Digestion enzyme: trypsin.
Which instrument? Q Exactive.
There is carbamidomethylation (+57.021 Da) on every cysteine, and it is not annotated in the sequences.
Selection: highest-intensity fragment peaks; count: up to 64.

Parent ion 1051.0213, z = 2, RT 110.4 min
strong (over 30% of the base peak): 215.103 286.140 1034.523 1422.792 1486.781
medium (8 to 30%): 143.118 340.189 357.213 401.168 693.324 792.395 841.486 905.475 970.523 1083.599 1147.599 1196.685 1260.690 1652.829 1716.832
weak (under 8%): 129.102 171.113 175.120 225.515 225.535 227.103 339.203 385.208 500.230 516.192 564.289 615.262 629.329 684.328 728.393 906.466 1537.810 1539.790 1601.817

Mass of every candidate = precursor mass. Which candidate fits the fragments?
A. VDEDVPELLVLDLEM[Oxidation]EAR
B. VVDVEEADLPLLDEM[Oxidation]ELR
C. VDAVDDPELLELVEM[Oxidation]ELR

Option C. Count of matched b and y ions: 2 for A, 4 for B and 16 for C.

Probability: 99%
Annotated peaks:
- 143.12: internal-AV-CO
- 171.11: internal-AV
- 175.12: y1
- 215.10: b2
- 227.10: internal-PE
- 286.14: b3
- 340.19: internal-PEL
- 357.21: a4
- 385.21: b4
- 401.17: internal-DAVD
- 500.23: b5
- 564.29: y4
- 615.26: b6
- 629.33: y5-CH4SO
- 693.32: y5
- 728.39: y6-CH4SO
- 792.40: y6
- 905.48: y7
- 970.52: y8-CH4SO
- 1034.52: y8
- 1083.60: y9-CH4SO
- 1147.60: y9
- 1196.69: y10-CH4SO
- 1260.69: y10
- 1422.79: y12-CH4SO
- 1486.78: y12
- 1537.81: y13-CH4SO
- 1601.82: y13
- 1652.83: y14-CH4SO
- 1716.83: y14